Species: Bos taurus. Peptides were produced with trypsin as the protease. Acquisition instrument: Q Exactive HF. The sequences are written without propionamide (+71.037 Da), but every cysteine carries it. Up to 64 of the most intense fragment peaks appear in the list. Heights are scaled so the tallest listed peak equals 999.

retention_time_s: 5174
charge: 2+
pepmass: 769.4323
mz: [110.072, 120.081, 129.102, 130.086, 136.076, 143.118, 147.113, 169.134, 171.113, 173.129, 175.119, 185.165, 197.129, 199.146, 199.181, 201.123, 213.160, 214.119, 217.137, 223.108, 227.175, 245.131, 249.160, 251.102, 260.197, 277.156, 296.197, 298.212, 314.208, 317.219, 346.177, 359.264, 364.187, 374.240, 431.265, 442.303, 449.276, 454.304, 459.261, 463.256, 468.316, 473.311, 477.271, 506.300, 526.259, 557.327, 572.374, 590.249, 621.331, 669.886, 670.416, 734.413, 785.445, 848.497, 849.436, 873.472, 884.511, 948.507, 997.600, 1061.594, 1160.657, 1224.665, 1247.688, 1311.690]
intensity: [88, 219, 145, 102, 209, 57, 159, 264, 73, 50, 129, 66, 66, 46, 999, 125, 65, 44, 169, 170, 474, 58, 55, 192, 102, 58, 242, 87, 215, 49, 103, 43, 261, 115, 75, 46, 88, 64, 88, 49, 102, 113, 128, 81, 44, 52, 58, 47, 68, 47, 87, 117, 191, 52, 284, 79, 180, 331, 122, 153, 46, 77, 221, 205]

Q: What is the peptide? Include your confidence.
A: IISYLVDLDM(ox)VLK (prob. 99%)

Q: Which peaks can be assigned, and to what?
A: {"147.113": "y1", "260.197": "y2", "359.264": "y3", "506.300": "y4", "621.331": "y5", "734.413": "y6", "849.436": "y7", "948.507": "y8", "1061.594": "y9", "1224.665": "y10", "1311.690": "y11", "227.175": "b2", "314.208": "b3", "477.271": "b4", "129.102": "y1-H2O", "130.086": "y1-NH3", "442.303": "y4-CH4SO", "557.327": "y5-CH4SO", "670.416": "y6-CH4SO", "785.445": "y7-CH4SO", "884.511": "y8-CH4SO", "997.600": "y9-CH4SO", "1160.657": "y10-CH4SO", "1247.688": "y11-CH4SO", "296.197": "b3-H2O", "459.261": "b4-H2O", "199.181": "a2", "449.276": "a4", "173.129": "int. IS-CO", "185.165": "int. LV-CO", "201.123": "int. IS", "213.160": "int. LV", "223.108": "int. SY-CO", "249.160": "int. YL-CO", "251.102": "int. SY", "277.156": "int. YL", "346.177": "int. ISY-H2O", "364.187": "int. ISY", "463.256": "int. SYLV", "136.076": "immonium Y"}

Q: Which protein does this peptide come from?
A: Aldehyde dehydrogenase, mitochondrial (ALDH2, P20000), residues 135 to 147.